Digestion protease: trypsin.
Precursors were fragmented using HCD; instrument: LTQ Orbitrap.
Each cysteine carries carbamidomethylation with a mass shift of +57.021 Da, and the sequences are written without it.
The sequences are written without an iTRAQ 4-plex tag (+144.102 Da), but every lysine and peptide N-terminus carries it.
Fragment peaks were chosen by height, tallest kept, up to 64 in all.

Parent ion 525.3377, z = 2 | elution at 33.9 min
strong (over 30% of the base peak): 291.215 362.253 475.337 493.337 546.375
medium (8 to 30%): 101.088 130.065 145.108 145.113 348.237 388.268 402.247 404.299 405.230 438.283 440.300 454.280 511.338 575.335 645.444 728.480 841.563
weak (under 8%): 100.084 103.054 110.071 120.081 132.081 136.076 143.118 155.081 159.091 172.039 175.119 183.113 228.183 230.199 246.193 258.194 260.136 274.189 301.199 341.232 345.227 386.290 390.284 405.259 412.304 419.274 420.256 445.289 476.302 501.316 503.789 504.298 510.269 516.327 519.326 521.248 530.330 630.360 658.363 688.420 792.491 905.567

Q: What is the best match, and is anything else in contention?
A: LM[+15.9949]VALAK, firm

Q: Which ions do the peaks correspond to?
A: p-CH4SO++ at 493.34, y1 at 291.22, y2 at 362.25, y4 at 546.38, y3 at 475.34, y6-CH4SO at 728.48, cleaved tag at 145.11, y5 at 645.44, b4-CH4SO at 511.34, b4 at 575.34, b2 at 405.23, b3-CH4SO at 440.30, b1 at 258.19, b3 at 504.30, b2-CH4SO at 341.23, b5 at 688.42, a3 at 476.30, a1 at 230.20, y1-NH3 at 274.19, y2-NH3 at 345.23, p-H2O++ at 516.33